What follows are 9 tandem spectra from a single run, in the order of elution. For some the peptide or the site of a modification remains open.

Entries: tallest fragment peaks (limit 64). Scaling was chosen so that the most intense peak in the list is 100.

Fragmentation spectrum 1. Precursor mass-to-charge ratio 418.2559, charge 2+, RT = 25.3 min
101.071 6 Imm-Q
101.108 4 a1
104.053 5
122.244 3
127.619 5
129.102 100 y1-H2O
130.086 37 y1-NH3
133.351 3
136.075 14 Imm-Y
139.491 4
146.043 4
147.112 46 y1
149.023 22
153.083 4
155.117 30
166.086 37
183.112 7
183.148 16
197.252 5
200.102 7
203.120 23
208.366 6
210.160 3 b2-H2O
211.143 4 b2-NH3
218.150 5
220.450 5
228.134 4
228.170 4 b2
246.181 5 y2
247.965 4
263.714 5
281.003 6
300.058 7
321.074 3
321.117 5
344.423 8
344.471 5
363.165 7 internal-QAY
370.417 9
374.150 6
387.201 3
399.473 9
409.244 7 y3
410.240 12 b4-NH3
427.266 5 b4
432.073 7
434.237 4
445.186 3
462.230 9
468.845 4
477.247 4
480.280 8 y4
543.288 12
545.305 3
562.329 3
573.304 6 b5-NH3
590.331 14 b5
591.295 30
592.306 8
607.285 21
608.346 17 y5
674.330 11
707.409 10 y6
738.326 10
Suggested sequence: KVQAYVK
ID confidence: 99%
Mods: none
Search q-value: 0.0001

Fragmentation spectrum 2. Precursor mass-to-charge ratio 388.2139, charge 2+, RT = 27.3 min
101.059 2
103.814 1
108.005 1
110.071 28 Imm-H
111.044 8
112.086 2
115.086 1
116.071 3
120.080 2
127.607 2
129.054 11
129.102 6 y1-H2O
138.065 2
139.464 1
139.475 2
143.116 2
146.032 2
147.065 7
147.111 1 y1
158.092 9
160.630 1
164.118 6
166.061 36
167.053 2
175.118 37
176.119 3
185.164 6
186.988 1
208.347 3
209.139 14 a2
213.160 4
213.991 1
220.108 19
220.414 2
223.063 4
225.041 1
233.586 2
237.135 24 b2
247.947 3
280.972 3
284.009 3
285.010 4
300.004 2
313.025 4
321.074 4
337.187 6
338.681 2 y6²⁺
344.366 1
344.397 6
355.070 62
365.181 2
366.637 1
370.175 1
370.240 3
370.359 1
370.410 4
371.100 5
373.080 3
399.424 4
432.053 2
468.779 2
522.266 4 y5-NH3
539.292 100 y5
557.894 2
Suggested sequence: VHPHASK
ID confidence: 70%
Could also be: another sequence or form (prob. 30%)

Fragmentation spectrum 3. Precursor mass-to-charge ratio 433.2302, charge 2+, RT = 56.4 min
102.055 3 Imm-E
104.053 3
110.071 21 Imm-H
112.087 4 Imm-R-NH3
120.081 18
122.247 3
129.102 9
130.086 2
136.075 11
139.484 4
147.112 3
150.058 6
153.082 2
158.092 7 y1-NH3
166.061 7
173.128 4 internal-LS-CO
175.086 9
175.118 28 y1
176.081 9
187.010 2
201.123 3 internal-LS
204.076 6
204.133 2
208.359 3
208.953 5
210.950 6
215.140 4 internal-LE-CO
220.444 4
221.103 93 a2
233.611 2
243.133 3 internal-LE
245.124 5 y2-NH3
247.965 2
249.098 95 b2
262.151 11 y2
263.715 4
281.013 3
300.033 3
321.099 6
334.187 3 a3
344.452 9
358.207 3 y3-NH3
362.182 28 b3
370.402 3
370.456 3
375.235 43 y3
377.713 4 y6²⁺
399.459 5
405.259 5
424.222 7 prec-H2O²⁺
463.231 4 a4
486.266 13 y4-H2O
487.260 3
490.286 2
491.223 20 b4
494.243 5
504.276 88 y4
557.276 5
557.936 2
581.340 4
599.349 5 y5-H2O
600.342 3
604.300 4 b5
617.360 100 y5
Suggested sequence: [-17.0265]-QHLELSR
ID confidence: 99%
Mods: cyclisation to pyroglutamate on the N-terminus
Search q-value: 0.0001

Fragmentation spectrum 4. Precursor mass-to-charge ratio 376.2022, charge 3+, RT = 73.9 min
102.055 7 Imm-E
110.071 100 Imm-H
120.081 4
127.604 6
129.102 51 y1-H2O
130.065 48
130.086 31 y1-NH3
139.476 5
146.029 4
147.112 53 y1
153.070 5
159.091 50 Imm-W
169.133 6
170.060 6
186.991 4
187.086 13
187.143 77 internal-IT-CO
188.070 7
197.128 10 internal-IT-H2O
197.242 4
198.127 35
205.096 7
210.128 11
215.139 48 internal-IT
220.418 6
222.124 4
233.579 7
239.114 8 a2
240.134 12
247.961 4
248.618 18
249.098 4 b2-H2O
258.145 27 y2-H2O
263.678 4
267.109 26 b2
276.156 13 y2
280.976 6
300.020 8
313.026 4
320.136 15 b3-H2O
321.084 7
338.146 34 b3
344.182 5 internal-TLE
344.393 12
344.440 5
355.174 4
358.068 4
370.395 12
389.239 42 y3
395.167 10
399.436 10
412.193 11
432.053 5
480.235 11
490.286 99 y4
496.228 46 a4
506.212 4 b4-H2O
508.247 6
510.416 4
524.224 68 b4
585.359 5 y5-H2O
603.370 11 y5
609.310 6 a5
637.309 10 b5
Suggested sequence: HEAWITLEK
ID confidence: 99%
Mods: none
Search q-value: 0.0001

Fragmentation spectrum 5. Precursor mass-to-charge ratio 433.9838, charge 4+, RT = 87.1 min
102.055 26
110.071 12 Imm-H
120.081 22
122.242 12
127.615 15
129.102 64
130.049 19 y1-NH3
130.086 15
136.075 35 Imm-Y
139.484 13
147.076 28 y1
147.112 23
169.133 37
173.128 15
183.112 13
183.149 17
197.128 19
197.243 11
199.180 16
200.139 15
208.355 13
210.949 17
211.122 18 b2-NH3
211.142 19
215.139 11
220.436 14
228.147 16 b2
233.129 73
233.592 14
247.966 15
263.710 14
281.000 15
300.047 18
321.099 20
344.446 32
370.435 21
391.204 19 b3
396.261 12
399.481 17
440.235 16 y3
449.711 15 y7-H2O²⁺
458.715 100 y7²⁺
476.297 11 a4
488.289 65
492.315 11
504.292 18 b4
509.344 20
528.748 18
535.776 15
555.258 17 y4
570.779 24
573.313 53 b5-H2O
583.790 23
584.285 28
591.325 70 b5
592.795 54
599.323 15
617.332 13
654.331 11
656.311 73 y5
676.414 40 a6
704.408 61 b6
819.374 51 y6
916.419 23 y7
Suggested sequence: ARYLSLLPYTDRHQ
ID confidence: 99%
Mods: none
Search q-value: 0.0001

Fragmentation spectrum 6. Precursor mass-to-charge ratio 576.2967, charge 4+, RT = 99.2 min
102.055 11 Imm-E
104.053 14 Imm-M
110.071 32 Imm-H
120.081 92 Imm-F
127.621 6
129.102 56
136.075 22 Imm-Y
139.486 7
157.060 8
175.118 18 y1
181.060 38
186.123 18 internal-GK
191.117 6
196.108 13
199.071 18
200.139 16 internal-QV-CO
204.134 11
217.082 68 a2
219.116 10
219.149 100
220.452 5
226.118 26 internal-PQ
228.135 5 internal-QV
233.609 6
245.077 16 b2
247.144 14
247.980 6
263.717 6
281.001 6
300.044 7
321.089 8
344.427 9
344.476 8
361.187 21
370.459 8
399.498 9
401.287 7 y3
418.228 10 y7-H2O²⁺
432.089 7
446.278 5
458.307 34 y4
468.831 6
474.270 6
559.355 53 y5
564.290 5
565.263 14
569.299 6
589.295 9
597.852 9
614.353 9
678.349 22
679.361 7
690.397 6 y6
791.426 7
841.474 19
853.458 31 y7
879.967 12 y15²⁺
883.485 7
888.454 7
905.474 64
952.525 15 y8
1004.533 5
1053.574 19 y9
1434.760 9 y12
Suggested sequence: DENGKPQVPFHTVYMTGLIR
ID confidence: 99%
Mods: none
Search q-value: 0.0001
Looks chimeric with: FVNILM[+15.9949]VDGK (2+), giving y2 (204.134), b2 (247.144), b3 (361.187), b4 (474.270), y5 (565.263), y6 (678.349), y7 (791.426), y8 (905.474)

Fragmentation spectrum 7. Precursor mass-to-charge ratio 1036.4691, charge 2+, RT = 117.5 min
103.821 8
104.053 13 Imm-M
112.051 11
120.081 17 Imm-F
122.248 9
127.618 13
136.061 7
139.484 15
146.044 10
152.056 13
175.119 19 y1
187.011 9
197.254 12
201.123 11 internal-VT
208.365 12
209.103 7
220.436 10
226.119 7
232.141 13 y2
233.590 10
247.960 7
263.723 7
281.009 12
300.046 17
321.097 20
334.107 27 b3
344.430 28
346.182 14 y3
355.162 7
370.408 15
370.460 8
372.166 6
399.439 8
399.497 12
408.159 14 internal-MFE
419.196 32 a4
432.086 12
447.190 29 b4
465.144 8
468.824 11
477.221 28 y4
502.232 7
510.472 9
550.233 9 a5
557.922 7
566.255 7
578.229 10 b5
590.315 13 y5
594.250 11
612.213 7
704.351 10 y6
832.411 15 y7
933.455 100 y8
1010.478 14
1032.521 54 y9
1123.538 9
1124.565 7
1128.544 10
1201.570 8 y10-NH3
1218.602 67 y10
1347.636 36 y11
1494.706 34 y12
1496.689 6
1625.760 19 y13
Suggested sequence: MSDIMFEWVTQNIMNGR
ID confidence: 99%
Mods: none
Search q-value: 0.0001

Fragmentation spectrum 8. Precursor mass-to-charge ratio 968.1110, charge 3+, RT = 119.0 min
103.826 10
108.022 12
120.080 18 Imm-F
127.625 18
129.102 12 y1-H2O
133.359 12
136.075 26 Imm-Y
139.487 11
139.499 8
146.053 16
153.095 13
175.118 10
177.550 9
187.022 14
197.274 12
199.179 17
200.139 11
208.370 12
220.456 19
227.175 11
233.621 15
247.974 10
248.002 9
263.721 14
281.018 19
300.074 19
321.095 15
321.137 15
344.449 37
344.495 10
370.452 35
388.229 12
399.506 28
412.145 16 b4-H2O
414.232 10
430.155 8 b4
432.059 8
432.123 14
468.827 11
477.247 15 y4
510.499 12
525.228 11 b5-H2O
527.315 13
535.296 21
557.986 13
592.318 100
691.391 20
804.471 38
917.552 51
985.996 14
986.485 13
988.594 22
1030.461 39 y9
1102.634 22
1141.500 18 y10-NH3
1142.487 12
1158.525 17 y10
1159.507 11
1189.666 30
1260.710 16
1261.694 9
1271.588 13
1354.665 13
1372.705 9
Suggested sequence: EDQGISFTEFSYNLLQGYDFACLNK
ID confidence: 60%
Could also be: another sequence or form (prob. 40%)

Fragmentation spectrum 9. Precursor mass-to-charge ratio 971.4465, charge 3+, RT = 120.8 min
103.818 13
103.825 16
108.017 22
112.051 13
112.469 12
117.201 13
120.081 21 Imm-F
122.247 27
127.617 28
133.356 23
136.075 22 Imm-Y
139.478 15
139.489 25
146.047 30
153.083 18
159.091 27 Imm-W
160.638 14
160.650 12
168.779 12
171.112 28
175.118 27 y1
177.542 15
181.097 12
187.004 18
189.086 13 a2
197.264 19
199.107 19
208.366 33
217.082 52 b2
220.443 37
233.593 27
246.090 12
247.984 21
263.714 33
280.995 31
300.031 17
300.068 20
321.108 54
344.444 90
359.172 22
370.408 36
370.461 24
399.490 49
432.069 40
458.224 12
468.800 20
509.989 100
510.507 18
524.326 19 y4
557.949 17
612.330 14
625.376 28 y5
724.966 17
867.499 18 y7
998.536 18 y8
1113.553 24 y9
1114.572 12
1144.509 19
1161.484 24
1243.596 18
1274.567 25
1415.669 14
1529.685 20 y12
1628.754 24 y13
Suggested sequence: TDGSPTYNFCVVVDDWDMEITHVIR
ID confidence: 90%
Mods: none
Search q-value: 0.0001

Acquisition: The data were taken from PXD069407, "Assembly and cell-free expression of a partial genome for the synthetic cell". PURE reactions (37 °C, 16 h) digested overnight with trypsin in ammonium bicarbonate; nano-LC C18 (50 cm, 105 min gradient) on Q Exactive Plus, data-dependent top-10 HCD. Recorded for this sample: material: cell-free expression reaction (PURE system); time: 16 h at 37 °C; extract: tryptic digest. Proteins were digested with trypsin.